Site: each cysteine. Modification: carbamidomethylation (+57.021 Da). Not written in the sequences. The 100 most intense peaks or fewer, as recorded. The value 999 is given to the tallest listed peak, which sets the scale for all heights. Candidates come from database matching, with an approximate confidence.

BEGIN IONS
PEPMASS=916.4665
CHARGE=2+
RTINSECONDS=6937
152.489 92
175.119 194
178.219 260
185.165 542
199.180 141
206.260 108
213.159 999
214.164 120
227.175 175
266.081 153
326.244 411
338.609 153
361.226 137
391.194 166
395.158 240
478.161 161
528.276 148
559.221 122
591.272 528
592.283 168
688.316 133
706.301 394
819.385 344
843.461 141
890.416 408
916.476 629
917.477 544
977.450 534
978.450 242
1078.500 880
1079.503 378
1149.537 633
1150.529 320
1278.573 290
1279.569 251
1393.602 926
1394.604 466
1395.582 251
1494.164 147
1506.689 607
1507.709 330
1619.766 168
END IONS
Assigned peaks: 175.119 y1, 391.194 y3, 591.272 y5, 706.301 y6, 819.385 y7, 890.416 y8, 977.450 y9, 1078.500 y10, 1149.537 y11, 1278.573 y12, 1393.602 y13, 1506.689 y14, 1619.766 y15, 213.159 b2, 326.244 b3, 185.165 a2, 199.180 int LI-CO, 227.175 int LI, 214.164 b2 13C, 978.450 y9 13C, 1079.503 y10 13C, 1279.569 y12 13C, 1394.604 y13 13C
Candidate: VLILDEATSALDAESER
Confidence: 99%
Alternatives: none in contention
Chemical formula: C77H130N20O31; Precursor error: -1.4 ppm; Intensity explained: 70%; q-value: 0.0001; Protein's organism: Homo sapiens; Precursor neutral mass: 1830.918 Da; Termini: one end was not made by the enzyme; Order taken from the database: V1-L2, A13-E14, S15-E16

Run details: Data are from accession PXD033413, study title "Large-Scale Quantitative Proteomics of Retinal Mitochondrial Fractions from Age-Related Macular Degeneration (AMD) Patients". The sample analysed here came from Homo sapiens. The sample: material: retinal pigment epithelium, organelle-enriched fraction; clinical group: early AMD (Minnesota Grading System stage 2). Digested with trypsin. Acquired on Orbitrap Fusion Lumos.